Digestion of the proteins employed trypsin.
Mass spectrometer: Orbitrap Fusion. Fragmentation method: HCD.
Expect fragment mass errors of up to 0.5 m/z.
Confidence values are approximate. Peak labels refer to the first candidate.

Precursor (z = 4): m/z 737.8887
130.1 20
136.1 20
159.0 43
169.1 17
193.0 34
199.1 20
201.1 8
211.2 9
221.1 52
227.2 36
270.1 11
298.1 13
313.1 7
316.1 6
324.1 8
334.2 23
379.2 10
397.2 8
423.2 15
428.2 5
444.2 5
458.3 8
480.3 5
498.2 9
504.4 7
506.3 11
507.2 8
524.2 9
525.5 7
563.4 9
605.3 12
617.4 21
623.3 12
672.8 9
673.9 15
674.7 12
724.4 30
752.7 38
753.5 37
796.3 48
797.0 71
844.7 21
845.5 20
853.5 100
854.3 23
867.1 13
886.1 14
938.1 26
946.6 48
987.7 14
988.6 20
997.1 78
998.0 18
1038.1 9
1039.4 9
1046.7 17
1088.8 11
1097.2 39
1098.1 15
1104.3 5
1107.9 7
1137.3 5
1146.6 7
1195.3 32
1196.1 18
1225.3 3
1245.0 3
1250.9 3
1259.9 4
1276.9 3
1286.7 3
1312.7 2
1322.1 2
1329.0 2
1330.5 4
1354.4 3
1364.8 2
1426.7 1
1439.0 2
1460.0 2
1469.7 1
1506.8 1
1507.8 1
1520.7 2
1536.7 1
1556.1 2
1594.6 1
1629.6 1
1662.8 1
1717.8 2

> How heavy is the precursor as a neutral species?
A neutral mass of 2947.526 Da follows from (m/z − 1.00728) × 4.

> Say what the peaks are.
imm Y 136.1
imm W 159.0
a2+ 193.0
b2+ 221.1
b3-H2O+ 316.1
b3+ 334.2
y4+ 458.3
y5+ 605.3
y11++ 617.4
y12++ 673.9
y13++ 724.4
y14++ 752.7
y15++ 796.3
y16++ 853.5
y17++ 946.6
y18++ 997.1
b10-H2O+ 1039.4
y19++ 1046.7
y20++ 1097.2
y21++ 1146.6
y22++ 1195.3
y23++ 1259.9
y25++ 1364.8

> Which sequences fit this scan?
1. GYLPEPVTVTWNSGTLTNGVRTFPSVR (confidence 99%)

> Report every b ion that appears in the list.
b2 and b3.

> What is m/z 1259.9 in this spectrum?
At m/z 1259.9: y23++, corresponding to the last 23 residues (EPVTVTWNSGTLTNGVRTFPSVR), charge 2+.